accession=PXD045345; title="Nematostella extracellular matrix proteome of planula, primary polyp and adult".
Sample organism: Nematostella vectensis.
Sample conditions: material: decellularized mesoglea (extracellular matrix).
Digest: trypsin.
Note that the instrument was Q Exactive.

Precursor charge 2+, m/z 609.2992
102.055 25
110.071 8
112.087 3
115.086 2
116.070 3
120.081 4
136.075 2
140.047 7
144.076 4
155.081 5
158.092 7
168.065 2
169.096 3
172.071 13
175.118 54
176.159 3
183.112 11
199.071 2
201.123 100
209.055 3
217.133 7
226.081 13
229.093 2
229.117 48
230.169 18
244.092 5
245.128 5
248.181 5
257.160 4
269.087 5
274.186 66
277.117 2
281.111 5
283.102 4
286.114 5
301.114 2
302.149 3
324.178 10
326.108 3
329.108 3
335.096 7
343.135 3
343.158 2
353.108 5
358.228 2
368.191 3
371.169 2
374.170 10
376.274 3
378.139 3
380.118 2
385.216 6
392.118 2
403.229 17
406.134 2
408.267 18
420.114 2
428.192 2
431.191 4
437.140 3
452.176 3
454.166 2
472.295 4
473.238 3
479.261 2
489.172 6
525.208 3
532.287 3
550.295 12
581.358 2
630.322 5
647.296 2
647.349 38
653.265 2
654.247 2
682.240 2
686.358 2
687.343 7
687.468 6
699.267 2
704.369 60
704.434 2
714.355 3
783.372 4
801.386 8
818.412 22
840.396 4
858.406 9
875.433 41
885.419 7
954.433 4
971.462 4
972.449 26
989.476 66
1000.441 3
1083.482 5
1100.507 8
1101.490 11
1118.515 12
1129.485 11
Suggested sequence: VENGNGPFEVR
Assignment confidence: confident
Also possible: -
Monoisotopic mass: 1216.5836 Da
Precursor error: +0.2 ppm
Share of listed intensity explained: 78%
Bond coverage: 10 of 10
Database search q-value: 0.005
Source protein: Laminin G domain-containing protein (NEMVEDRAFT_v1g110991, A7SAH0)
Position in protein: 8-18
Species: Nematostella vectensis
Labelled peaks:
175.118 y1
274.186 y2
403.229 y3
550.295 y4
647.349 y5
324.178 y5^2+
704.369 y6
818.412 y7
875.433 y8
989.476 y9
1118.515 y10
229.117 b2
343.158 b3
158.092 y1-NH3
257.160 y2-NH3
385.216 y3-H2O
532.287 y4-H2O
630.322 y5-NH3
686.358 y6-H2O
687.343 y6-NH3
801.386 y7-NH3
858.406 y8-NH3
971.462 y9-H2O
972.449 y9-NH3
1100.507 y10-H2O
1101.490 y10-NH3
201.123 a2
144.076 internal NG-CO
155.081 internal GP
172.071 internal NG
217.133 internal PF-CO
226.081 internal EN-H2O
229.093 internal GNG
244.092 internal EN
245.128 internal PF
277.117 internal FE
283.102 internal ENG-H2O
286.114 internal NGN
301.114 internal ENG
302.149 internal GPF
343.135 internal NGNG
374.170 internal PFE
431.191 internal GPFE
473.238 internal PFEV
102.055 Imm-E
112.087 Imm-R-NH3
120.081 Imm-F